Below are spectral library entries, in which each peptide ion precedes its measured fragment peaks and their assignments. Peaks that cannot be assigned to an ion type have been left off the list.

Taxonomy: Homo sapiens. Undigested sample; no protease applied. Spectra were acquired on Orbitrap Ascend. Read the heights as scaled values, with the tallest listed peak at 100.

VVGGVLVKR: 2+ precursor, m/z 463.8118
171.149 / 20.8 a(2)+; 175.119 / 3.4 y(1)+; 199.144 / 4.2 b(2)+
313.187 / 2.3 b(4)+; 515.366 / 8.2 y(4)+; 671.456 / 5.0 y(6)+
728.478 / 100.0 y(7)+; 827.547 / 19.4 y(8)+; 926.612 / 22.6 precursor+
Confidence: 99%

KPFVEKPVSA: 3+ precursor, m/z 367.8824
120.081 / 89.6 imm F; 177.087 / 74.4 y(2)+; 209.129 / 47.0 b(2)-NH3+
226.155 / 100.0 b(2)+; 284.161 / 17.9 PVS internal; 325.224 / 22.0 KPV internal
344.197 / 22.5 PFV internal; 355.217 / 72.6 b(3)-H2O+; 373.229 / 59.5 b(3)+
472.292 / 48.8 b(4)+; 473.239 / 31.5 PFVE internal; 501.301 / 20.4 y(5)+
601.336 / 52.7 b(5)+; 711.422 / 17.7 b(6)-H2O+; 729.427 / 77.8 b(6)+
Confidence: 99%

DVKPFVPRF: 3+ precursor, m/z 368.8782
120.081 / 8.3 imm F; 187.108 / 20.6 a(2)+; 217.134 / 5.3 PF-CO internal
245.129 / 5.0 PF internal; 254.161 / 19.4 PR internal; 305.161 / 7.1 y(2)-NH3+
322.187 / 7.0 y(2)+; 325.188 / 3.5 b(3)-H2O+; 373.223 / 11.6 KPF internal
402.213 / 5.1 y(3)-NH3+; 419.240 / 100.0 y(3)+; 518.309 / 3.9 y(4)+
559.324 / 3.3 a(5)+; 569.308 / 7.0 b(5)-H2O+; 587.318 / 32.9 b(5)+
762.431 / 7.3 y(6)+
Confidence: 99%

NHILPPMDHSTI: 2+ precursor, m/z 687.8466
110.071 / 8.1 imm H; 224.115 / 2.8 a(2)+; 235.083 / 24.9 b(2)-NH3+
251.150 / 2.9 HI internal; 252.109 / 58.3 b(2)+; 347.182 / 2.8 b(3)-H2O+
348.166 / 11.6 b(3)-NH3+; 365.193 / 48.4 b(3)+; 441.181 / 8.6 PPMD internal
457.243 / 5.0 y(4)+; 461.252 / 6.8 b(4)-NH3+; 478.277 / 28.1 b(4)+
528.261 / 2.3 b(9)++; 572.271 / 3.9 y(5)+; 578.240 / 5.6 PPMDH internal
679.338 / 6.3 precursor-NH3++; 800.364 / 5.2 y(7)+; 879.400 / 10.9 y(8)-H2O+
897.414 / 100.0 y(8)+; 1010.500 / 30.1 y(9)+; 1123.581 / 7.5 y(10)+
Confidence: 99%

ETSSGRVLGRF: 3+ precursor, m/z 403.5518
120.081 / 5.5 imm F; 213.087 / 2.3 b(2)-H2O+; 379.209 / 7.6 y(3)+
437.256 / 2.5 y(8)-H2O++; 492.293 / 8.9 y(4)+; 591.362 / 5.1 y(5)+
600.276 / 2.1 b(6)-H2O+; 787.459 / 1.9 y(7)-NH3+; 804.484 / 36.2 y(7)+
891.516 / 62.7 y(8)+; 960.538 / 8.3 y(9)-H2O+; 978.548 / 100.0 y(9)+
1061.583 / 3.7 y(10)-H2O+; 1079.598 / 13.3 y(10)+
Confidence: 99%